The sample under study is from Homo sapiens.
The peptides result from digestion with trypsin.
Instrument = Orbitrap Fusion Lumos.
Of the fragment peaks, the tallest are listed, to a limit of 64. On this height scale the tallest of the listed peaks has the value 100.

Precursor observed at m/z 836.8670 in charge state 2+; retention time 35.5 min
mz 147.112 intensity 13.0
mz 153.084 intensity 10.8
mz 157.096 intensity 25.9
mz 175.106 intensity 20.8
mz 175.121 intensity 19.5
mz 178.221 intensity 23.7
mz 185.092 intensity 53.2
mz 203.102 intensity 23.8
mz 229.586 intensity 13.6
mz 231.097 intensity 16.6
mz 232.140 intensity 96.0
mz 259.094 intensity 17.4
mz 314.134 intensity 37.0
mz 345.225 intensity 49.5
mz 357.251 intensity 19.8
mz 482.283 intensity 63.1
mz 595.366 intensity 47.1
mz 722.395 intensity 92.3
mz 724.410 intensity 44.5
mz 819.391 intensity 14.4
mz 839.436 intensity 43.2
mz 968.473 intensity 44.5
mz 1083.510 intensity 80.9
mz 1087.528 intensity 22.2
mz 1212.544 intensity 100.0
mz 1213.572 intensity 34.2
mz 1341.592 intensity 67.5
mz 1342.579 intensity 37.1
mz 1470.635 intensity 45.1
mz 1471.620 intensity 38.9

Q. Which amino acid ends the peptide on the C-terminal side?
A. It is arginine (R).

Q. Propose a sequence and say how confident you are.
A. TTEEEDEDELHIGR
ID confidence: confident

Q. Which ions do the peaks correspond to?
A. a2 (175.106), y1 (175.121), b2-18 (185.092), b2 (203.102), int TE (231.097), y2 (232.140), int EE (259.094), b3-18 (314.134), y3 (345.225), y4 (482.283), y5 (595.366), y6 (724.410), y7 (839.436), y8 (968.473), y9 (1083.510), y10 (1212.544), y11 (1341.592), y12 (1470.635)